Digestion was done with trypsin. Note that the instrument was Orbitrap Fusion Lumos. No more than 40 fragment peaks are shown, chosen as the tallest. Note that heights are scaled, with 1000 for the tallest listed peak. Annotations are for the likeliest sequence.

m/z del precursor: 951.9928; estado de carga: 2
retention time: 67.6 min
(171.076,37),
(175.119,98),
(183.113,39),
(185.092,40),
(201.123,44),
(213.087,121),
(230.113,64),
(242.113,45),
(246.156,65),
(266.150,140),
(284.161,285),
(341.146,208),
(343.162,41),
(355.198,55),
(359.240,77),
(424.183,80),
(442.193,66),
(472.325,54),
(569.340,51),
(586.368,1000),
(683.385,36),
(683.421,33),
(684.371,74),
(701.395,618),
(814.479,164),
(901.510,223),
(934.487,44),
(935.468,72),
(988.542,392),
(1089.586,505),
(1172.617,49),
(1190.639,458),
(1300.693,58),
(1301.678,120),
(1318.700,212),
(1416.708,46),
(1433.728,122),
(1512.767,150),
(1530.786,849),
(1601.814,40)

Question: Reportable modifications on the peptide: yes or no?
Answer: Yes, it is modified: deamidation on N13.

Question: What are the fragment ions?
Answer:
| m/z | ion |
|---|---|
| 175.119 | y1+ +R |
| 246.156 | y2+ +A |
| 359.240 | y3+ +I |
| 472.325 | y4+ +I |
| 586.368 | y5+ +N |
| 701.395 | y6+ +N(deam) |
| 814.479 | y7+ +I |
| 901.510 | y8+ +S |
| 988.542 | y9+ +S |
| 1089.586 | y10+ +T |
| 1190.639 | y11+ +T |
| 1318.700 | y12+ +Q |
| 1433.728 | y13+ +D |
| 1530.786 | y14+ +P |
| 1601.814 | y15+ +A |
| 201.123 | b2+ +IS |
| 569.340 | y5-NH3+ |
| 684.371 | y6-NH3+ |
| 1172.617 | y11-H2O+ |
| 1300.693 | y12-H2O+ |
| 1301.678 | y12-NH3+ |
| 1416.708 | y13-NH3+ |
| 1512.767 | y14-H2O+ |
| 183.113 | b2-H2O+ |
| 284.161 | b3-H2O+ |
| 355.198 | b4-H2O+ |
| 185.092 | int PD-CO |
| 213.087 | int PD |
| 230.113 | int QT |
| 341.146 | int PDQ |
| 343.162 | int IN(deam)N |
| 442.193 | int PDQT |

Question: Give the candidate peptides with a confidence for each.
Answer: ISTAPDQTTSSIN(deam)NIIAR [98%]